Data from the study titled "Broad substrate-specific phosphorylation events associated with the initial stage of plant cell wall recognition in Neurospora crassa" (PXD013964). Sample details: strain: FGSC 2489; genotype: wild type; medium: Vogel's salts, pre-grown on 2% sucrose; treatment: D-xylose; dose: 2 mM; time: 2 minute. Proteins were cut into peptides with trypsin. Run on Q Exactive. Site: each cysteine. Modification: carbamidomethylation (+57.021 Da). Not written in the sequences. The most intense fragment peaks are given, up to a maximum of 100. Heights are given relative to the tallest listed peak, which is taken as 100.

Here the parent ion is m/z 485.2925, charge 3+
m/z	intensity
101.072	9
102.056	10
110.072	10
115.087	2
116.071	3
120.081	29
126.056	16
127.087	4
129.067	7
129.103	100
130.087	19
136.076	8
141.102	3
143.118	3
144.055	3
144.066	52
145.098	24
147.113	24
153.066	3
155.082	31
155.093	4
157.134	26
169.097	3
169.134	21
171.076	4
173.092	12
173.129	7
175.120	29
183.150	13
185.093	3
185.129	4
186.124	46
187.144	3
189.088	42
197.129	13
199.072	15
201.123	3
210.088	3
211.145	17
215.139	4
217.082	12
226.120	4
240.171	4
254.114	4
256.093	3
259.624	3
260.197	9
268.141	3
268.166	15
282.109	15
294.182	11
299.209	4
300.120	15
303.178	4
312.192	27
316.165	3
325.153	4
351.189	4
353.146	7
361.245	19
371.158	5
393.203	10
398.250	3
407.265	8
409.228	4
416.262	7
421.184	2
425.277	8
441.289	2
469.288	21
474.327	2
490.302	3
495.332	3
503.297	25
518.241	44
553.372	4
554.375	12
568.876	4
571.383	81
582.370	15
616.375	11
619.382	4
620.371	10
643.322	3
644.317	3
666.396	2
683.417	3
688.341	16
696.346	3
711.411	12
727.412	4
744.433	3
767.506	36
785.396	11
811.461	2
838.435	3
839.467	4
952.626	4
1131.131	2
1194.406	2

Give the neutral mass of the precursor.
Take the m/z, subtract 1.00728, multiply what remains by 3, and you get 1452.856 Da.

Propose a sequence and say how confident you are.
DTTALGKPVPLTLK (confidence 99%)

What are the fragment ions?
129.103 -> y1-H2O, 130.087 -> y1-NH3, 147.113 -> y1, 189.088 -> a2, 199.072 -> b2-H2O, 217.082 -> b2, 260.197 -> y2, 294.182 -> PVP internal, 299.209 -> LGK internal, 300.120 -> b3-H2O, 312.192 -> PLT internal, 361.245 -> y3, 371.158 -> b4-H2O, 407.265 -> PVPL internal, 425.277 -> PLTL internal, 474.327 -> y4, 553.372 -> y5-H2O, 568.876 -> y11^2, 571.383 -> y5, 767.506 -> y7, 952.626 -> y9

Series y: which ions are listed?
y1, y2, y3, y4, y5, y7, y9 and y11.

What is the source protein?
Fatty acid synthase subunit beta (cel-2, V5IMJ4), residues 1249 to 1262.

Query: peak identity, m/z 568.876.
m/z 568.876: y11^2, the last 11 residues (ALGKPVPLTLK), charge 2+.

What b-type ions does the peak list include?
b2.